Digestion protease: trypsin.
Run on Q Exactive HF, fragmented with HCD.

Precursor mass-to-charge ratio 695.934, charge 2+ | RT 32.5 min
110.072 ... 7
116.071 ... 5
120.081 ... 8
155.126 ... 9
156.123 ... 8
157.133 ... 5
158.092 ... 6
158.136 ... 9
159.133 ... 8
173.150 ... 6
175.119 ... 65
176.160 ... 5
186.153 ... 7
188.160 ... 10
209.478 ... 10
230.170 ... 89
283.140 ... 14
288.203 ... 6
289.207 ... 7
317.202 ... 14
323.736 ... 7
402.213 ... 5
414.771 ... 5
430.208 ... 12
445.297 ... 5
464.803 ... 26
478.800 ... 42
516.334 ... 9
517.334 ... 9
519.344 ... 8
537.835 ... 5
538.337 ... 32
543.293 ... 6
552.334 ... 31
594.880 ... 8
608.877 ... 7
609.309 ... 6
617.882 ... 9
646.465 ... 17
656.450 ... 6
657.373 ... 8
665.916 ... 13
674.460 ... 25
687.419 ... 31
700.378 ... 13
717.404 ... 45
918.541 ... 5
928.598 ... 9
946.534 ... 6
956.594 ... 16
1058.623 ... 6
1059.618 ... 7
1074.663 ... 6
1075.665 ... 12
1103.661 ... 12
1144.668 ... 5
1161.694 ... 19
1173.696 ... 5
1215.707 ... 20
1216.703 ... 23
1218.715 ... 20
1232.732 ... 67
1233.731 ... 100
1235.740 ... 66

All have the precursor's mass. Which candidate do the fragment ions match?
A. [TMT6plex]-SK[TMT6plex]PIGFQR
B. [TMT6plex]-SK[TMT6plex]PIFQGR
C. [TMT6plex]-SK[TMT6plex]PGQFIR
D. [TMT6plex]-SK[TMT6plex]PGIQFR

Option: C; peptide: [TMT6plex]-SK[TMT6plex]PGQFIR. Counting the matched b and y ions gives 7 for A, 8 for B, 13 for C and 8 for D.

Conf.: almost certain
Peak annotations:
whole tag 230.170
y1 175.119
y6 717.404
b5²⁺ 478.800
precursor-NH3²⁺ 687.419
b6²⁺ 552.334
b2 674.460
a2 646.465
b5 956.594
internal PGQ 283.140
b1 317.202
y6-NH3 700.378
internal PGQF 430.208
a6 1075.665
b6 1103.661
a5 928.598
immonium F 120.081
b7²⁺ 608.877
a1 289.207
y2 288.203
b2-H2O 656.450
y1-NH3 158.092
internal PGQFI 543.293
y7 1074.663
y7²⁺ 537.835
b4²⁺ 414.771